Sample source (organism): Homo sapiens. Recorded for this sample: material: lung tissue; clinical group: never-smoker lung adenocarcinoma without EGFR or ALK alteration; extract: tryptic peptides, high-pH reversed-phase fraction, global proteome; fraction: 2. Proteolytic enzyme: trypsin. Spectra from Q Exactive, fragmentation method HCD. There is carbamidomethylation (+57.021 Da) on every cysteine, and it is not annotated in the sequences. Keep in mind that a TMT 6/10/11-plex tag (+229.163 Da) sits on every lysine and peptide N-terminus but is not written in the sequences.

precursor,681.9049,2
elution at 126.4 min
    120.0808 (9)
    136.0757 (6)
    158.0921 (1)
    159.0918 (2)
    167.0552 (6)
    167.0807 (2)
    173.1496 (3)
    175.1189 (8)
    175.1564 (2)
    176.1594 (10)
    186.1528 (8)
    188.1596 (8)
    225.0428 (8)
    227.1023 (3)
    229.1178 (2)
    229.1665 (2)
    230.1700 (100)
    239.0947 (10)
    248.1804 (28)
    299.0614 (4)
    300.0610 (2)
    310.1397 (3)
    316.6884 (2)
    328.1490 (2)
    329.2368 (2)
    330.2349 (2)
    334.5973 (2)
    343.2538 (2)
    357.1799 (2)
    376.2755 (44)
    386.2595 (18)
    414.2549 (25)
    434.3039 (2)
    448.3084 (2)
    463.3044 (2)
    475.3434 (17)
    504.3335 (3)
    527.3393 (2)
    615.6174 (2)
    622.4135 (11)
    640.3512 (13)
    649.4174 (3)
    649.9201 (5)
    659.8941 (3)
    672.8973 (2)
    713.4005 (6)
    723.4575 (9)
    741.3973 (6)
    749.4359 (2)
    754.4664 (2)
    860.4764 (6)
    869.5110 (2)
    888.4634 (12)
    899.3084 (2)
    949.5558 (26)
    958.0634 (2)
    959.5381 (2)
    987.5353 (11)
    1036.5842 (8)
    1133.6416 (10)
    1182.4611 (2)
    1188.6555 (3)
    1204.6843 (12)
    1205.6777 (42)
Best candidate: PSPETFVK
Assignment confidence: 99%
Not ruled out: nothing close
PTMs: only the fixed ones
Chemical formula: C58[13C]8H105N11[15N]2O17
Precursor mass error: -0.6 ppm
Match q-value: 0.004
Protein match: Very-long-chain 3-oxoacyl-CoA reductase (HSD17B12, Q53GQ0)
Taxon: Homo sapiens
Stretches of unproven order: P3-E4
Identified fragments: 120.0808 (imm(F)); 230.1700 (whole tag); 310.1397 (int PET-H2O); 328.1490 (int PET); 376.2755 (y1); 386.2595 (a2); 414.2549 (b2); 475.3434 (y2); 622.4135 (y3); 640.3512 (b4); 672.8973 (prec-H2O++); 713.4005 (a5); 723.4575 (y4); 741.3973 (b5); 860.4764 (a6); 888.4634 (b6); 949.5558 (y6); 959.5381 (a7); 987.5353 (b7); 1036.5842 (y7)